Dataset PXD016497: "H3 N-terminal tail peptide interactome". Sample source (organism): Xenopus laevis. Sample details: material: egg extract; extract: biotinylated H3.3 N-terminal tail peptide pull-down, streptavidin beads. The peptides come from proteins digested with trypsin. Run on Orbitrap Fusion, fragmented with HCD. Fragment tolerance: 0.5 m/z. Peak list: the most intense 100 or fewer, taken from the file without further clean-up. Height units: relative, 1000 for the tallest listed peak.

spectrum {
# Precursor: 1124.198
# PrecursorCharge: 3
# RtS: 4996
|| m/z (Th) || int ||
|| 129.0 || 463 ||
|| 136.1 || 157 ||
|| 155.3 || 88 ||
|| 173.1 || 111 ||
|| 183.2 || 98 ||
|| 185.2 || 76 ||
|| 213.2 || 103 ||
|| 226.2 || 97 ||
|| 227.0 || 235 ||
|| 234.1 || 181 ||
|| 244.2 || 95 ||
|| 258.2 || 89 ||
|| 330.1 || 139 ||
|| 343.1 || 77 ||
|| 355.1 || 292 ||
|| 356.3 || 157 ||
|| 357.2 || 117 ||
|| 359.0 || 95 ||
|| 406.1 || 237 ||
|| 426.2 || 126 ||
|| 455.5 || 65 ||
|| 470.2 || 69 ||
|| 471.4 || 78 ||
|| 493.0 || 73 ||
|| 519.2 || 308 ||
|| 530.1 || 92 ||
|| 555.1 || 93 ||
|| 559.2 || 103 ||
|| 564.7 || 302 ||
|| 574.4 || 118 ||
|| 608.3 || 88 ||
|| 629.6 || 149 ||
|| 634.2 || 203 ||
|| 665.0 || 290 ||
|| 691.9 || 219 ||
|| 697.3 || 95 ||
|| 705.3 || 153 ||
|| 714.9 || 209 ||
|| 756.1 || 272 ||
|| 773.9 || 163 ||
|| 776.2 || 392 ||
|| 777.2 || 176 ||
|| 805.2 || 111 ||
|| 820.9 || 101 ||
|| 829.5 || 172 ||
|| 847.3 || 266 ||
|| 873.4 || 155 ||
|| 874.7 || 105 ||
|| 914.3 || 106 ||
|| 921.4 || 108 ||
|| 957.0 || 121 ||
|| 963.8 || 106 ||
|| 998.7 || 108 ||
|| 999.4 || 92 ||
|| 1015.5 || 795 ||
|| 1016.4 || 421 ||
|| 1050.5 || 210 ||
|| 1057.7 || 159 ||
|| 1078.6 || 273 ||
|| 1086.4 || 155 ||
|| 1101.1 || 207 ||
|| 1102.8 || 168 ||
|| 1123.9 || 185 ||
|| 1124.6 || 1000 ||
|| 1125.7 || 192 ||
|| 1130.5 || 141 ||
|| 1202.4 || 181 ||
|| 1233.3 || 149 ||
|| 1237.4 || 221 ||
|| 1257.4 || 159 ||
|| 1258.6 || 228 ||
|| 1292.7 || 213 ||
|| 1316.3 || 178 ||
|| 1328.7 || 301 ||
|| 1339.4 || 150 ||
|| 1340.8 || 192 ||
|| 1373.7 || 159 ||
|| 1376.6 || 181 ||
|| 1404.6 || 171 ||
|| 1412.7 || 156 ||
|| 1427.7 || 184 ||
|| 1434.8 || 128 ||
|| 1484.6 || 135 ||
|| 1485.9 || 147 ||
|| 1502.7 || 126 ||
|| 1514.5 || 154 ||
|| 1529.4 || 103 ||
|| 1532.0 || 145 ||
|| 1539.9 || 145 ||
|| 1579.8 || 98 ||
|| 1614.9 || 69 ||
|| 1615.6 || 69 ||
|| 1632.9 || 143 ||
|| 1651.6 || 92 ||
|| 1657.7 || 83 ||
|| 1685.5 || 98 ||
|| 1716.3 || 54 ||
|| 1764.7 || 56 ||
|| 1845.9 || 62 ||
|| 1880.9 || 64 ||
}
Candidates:
1) AEPEKPPSYEEAVTEVLQDQDPAAAADLGDSK 0.99
PTMs: none
Calculated mass: 3369.5736 Da
Matched intensity: 38%
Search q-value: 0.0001
Neutral mass: 3369.572 Da
Residues whose order the peaks leave open: A1-K5, P6-E10, T14-E15, V16-Q18, P22-A23, G29-D30, S31-K32
Peak annotations:
| m/z | ion |
|---|---|
| 1015.5 | y11 |
| 129.0 | y1-H2O |
| 1016.4 | y11 iso1 |
| 776.2 | y8 |
| 519.2 | y5 |
| 564.7 | b10++ |
| 1328.7 | b12 |
| 665.0 | b12++ |
| 847.3 | y9 |
| 406.1 | y4 |
| 1258.6 | y13 |
| 634.2 | y6 |
| 1427.7 | b13 |
| 234.1 | y2 |
| 777.2 | y8 iso1 |
| 829.5 | b15++ |
| 1057.7 | y21++ or y30+++ |
| 1373.7 | y14 |
| 1257.4 | b11 |
| 136.1 | imm(Y) |
| 705.3 | y7 |
| 1130.5 | y12 |
| 1484.6 | y15-NH3 |
| 1502.7 | b29-H2O++ |
| 173.1 | a2 |
| 555.1 | b5 |
| 1657.7 | b15 |